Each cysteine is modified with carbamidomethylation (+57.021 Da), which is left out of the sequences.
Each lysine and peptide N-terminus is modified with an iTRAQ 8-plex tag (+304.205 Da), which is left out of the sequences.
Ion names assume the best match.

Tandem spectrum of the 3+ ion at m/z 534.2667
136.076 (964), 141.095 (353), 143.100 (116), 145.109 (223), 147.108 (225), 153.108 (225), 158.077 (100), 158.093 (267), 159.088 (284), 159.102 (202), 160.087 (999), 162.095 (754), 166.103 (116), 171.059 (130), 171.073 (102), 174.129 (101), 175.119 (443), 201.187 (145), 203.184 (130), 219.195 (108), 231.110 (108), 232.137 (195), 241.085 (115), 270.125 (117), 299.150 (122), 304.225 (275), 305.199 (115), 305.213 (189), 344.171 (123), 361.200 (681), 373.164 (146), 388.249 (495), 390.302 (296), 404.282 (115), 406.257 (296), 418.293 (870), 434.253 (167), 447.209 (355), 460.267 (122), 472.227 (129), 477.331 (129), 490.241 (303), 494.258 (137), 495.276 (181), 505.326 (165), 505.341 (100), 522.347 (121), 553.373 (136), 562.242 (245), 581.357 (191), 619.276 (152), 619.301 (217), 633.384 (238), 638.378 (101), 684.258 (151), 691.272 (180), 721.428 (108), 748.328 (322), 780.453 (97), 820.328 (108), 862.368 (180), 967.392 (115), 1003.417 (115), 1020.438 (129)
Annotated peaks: 136.076 is imm. Y | 158.093 is y1-NH3 | 175.119 is y1 | 305.213 is intact tag | 344.171 is y2-NH3 | 361.200 is y2 | 390.302 is a1 | 418.293 is b1 | 472.227 is y3-H2O | 490.241 is y3 | 553.373 is a2 | 581.357 is b2 | 619.276 is y4 | 638.378 is b3 | 721.428 is b4-H2O | 748.328 is y5 | 862.368 is y6 | 1003.417 is y8-NH3 | 1020.438 is y8
Best hit: LYGTNEEEWR (99%)
Modified residues: only the fixed ones
Formula: C64[13C]7H105N18[15N]O23
Calculated monoisotopic mass: 1599.7836 Da
Mass error: -3.3 ppm
Share of listed intensity explained: 38%
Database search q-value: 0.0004
Protein match: Procathepsin L (Ctsl, P06797)
Protein positions: 39-48
Order taken from the database: none

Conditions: Sample origin: Mus musculus. Cell pellets after 24 h inhibitor or DMSO treatment; tryptic digestion, iTRAQ 8-plex labelling, peptide fractionation, LC-MS/MS on TripleTOF 5600, quantification with ProteinPilot. The sample: material: cultured fibroblast cells; time: 24 h treatment; medium: DMEM with 10% fetal bovine serum; mixed in run: normal NIH-3T3 and Ras-transformed NIH-3T3 cells treated with vehicle (DMSO), geldanamycin, PU-H71 or pochoxime A. Protease for the digest: trypsin. Note that the instrument was TripleTOF 5600.